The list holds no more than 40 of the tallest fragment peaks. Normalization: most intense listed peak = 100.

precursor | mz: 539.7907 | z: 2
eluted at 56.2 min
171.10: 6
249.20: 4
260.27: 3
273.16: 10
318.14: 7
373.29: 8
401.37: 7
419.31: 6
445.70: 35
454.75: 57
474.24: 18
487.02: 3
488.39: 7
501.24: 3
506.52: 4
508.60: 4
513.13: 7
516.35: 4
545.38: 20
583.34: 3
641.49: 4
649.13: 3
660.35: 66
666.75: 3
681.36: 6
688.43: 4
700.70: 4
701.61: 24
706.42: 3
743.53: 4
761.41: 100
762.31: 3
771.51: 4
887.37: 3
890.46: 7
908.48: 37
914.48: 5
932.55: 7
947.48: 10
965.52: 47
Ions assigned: 260.27 = y2 +LK, 373.29 = y3 +L, 488.39 = y4 +D, 545.38 = y5 +G, 273.16 = y5^2, 660.35 = y6 +D, 761.41 = y7 +T, 908.48 = y8 +F, 454.75 = y8^2, 965.52 = y9 +G, 171.10 = b2 +LG, 318.14 = b3 +F, 419.31 = b4 +T, 706.42 = b7 +DGD, 932.55 = b9 +LL, 743.53 = y7-18, 890.46 = y8-18, 445.70 = y8-18^2, 947.48 = y9-18, 474.24 = y9-18^2, 401.37 = b4-18, 516.35 = b5-18, 688.43 = b7-18, 914.48 = b9-18, 762.31 = y7+i
Sequence: LGFTDGDLLK, firm, 99%
Modified residues: none
Precursor error: -3.5 ppm
Share of listed intensity explained: 86%
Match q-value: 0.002
Precursor neutral mass: 1077.567 Da

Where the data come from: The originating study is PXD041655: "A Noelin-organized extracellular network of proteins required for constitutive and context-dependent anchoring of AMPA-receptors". Species in the dataset: Mus musculus and Rattus norvegicus. Sample conditions: method: Orbitrap Elite, nanoLC-MS/MS, CID top-10, positive; genotype: wild type; treatment: affinity purification with anti-GluA1-4 antibody mix. Digested with trypsin. Fragmentation was carried out by CID. Low-resolution MS/MS; allow 0.5 m/z on fragment masses.